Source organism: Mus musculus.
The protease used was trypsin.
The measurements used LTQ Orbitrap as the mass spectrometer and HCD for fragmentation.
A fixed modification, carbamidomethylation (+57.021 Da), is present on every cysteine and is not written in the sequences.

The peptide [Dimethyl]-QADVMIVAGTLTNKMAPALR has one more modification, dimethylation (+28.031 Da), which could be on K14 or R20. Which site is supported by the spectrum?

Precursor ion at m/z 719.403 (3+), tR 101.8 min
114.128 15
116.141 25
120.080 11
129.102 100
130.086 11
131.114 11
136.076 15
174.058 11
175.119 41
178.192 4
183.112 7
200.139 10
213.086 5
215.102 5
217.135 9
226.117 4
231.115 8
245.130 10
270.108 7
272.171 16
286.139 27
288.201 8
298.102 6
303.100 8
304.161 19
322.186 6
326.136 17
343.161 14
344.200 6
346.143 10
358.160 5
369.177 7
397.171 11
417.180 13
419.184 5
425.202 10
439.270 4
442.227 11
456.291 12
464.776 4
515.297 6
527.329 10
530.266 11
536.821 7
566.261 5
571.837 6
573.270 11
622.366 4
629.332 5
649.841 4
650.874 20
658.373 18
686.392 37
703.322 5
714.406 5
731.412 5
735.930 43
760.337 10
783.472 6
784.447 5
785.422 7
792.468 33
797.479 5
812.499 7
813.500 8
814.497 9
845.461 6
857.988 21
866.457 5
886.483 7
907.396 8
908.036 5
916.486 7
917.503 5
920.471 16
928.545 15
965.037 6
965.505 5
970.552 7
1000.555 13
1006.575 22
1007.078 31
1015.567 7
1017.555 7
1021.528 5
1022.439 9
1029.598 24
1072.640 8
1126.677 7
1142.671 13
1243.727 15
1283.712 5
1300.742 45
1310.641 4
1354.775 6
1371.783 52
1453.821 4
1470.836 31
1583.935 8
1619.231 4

[Dimethyl]-QADVMIVAGTLTNK[Dimethyl]MAPALR, modified at K14. A modification at K14 accounts for y1 at 175.119, y4 at 456.291 and y6 at 658.373, whereas one at R20 does not.

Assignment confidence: 0.90
Fragment assignments:
| m/z | ion |
|---|---|
| 175.119 | y1 |
| 288.201 | y2 |
| 456.291 | y4 |
| 527.329 | y5 |
| 658.373 | y6 |
| 814.497 | y7 |
| 928.545 | y8 |
| 464.776 | y8(2+) |
| 1029.598 | y9 |
| 515.297 | y9(2+) |
| 1142.671 | y10 |
| 571.837 | y10(2+) |
| 1243.727 | y11 |
| 622.366 | y11(2+) |
| 1300.742 | y12 |
| 650.874 | y12(2+) |
| 1371.783 | y13 |
| 686.392 | y13(2+) |
| 1470.836 | y14 |
| 735.930 | y14(2+) |
| 1583.935 | y15 |
| 792.468 | y15(2+) |
| 857.988 | y16(2+) |
| 965.037 | y18(2+) |
| 1000.555 | y19(2+) |
| 343.161 | b3 |
| 442.227 | b4 |
| 573.270 | b5 |
| 785.422 | b7 |
| 439.270 | y4-NH3 |
| 797.479 | y7-NH3 |
| 1283.712 | y12-NH3 |
| 1453.821 | y14-NH3 |
| 783.472 | y15-H2O(2+) |
| 326.136 | b3-NH3 |
| 425.202 | b4-NH3 |
| 129.102 | a1 |
| 200.139 | a2 |
| 215.102 | internal-DV |
| 217.135 | internal-MI-CO |
| 231.115 | internal-VM |
| 245.130 | internal-MI |
| 286.139 | internal-ADV |
| 344.200 | internal-VMI |
| 346.143 | internal-DVM |
| 417.180 | internal-ADVM |